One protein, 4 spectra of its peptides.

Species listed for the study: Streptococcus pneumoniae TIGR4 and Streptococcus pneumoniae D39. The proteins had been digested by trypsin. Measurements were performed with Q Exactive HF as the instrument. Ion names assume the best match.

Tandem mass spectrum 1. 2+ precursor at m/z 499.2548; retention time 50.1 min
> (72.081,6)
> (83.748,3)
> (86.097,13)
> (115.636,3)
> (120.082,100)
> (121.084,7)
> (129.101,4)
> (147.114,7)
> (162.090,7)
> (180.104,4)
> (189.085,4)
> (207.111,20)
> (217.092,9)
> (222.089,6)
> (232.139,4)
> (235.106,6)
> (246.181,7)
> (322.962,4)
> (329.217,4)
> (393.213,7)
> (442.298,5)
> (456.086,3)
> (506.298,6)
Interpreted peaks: 147.114 y1+ +K | 246.181 y2+ +V | 393.213 y3+ +M[Oxidation] | 506.298 y4+ +L | 235.106 b2+ +FS | 129.101 y1-H2O+ | 329.217 y3-CH4SO+ | 442.298 y4-CH4SO+ | 207.111 a2+ | 72.081 imm. V | 86.097 imm. L/I | 120.082 imm. F | 121.084 imm. F isotope
Assignment: FSEQLM[Oxidation]VK
Reliability: 99%

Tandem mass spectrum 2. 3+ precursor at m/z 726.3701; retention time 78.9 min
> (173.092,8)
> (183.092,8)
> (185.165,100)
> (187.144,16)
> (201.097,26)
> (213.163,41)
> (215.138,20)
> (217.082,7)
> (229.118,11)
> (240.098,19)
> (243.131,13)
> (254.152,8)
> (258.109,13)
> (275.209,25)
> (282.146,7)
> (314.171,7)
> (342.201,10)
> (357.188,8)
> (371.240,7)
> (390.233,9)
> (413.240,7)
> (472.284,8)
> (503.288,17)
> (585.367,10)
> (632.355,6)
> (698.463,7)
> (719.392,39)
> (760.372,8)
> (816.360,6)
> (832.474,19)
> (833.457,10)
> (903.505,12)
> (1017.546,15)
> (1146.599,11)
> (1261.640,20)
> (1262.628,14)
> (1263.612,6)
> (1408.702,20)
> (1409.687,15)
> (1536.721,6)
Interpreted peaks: 275.209 y2+ +KK | 390.233 y3+ +D | 632.355 y5+ +EL | 719.392 y6+ +S | 832.474 y7+ +I | 903.505 y8+ +A | 1017.546 y9+ +N | 1146.599 y10+ +E | 1261.640 y11+ +D | 1408.702 y12+ +F | 213.163 b2+ +VI | 342.201 b3+ +E | 413.240 b4+ +A | 760.372 y13-NH3++ | 185.165 a2+ | 217.082 internal SE | 229.118 internal VE | 240.098 internal EQ-H2O | 258.109 internal EQ | 314.171 internal IEA
Assignment: VIEAVEQFDENAISELDKK
Reliability: 99%

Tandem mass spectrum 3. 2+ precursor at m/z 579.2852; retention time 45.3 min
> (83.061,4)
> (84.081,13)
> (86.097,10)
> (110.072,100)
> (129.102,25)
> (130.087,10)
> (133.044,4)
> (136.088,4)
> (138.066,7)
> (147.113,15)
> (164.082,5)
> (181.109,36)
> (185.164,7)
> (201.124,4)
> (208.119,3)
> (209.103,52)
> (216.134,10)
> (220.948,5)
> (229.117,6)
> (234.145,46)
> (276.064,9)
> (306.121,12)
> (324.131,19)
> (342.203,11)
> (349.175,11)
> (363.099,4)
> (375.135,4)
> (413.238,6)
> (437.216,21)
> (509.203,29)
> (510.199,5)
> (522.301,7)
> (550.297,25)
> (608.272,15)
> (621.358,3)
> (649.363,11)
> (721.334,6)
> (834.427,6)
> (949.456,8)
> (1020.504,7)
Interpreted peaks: 147.113 y1+ +K | 234.145 y2+ +S | 349.175 y3+ +D | 509.203 y4+ +C[Carbamidomethyl] | 608.272 y5+ +V | 1020.504 y9+ | 209.103 b2+ +HA | 324.131 b3+ +D | 437.216 b4+ +L | 550.297 b5+ +L | 649.363 b6+ +V | 129.102 y1-H2O+ | 130.087 y1-NH3+ | 216.134 y2-H2O+ | 306.121 b3-H2O+ | 181.109 a2+ | 522.301 a5+ | 201.124 internal DL-CO | 229.117 internal DL | 276.064 internal C[Carbamidomethyl]D | 342.203 internal DLL | 363.099 internal C[Carbamidomethyl]DS | 375.135 internal VC[Carbamidomethyl]D | 413.238 internal ADLL | 84.081 imm. K-NH3 | 86.097 imm. L/I | 110.072 imm. H | 133.044 imm. C(cam)
Assignment: HADLLVC[Carbamidomethyl]DSK
Reliability: 99%

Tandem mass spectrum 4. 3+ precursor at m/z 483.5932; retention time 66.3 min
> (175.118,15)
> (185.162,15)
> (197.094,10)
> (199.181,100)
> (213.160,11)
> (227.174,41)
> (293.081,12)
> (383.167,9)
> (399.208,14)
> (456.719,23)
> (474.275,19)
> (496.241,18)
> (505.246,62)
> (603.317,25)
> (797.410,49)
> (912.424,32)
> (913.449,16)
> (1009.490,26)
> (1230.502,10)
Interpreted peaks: 175.118 y1+ +R | 474.275 y3+ +WL | 603.317 y4+ +E | 797.410 y6+ +GH | 399.208 y6++ | 912.424 y7+ +D | 456.719 y7++ | 1009.490 y8+ +P | 505.246 y8++ | 227.174 b2+ +LL | 496.241 y8-H2O++ | 199.181 a2+ | 213.160 internal LV
Assignment: LLVNPDGHEWLR
Reliability: 99%

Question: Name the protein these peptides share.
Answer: Cps2T (cps2T, Q9ZII4, Streptococcus pneumoniae).

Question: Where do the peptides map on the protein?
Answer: LLVNPDGHEWLR (127-138), FSEQLMVK (151-158), HADLLVCDSK (159-168), VIEAVEQFDENAISELDKK (348-366).

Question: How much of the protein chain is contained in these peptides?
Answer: 49 of 394 residues (12%).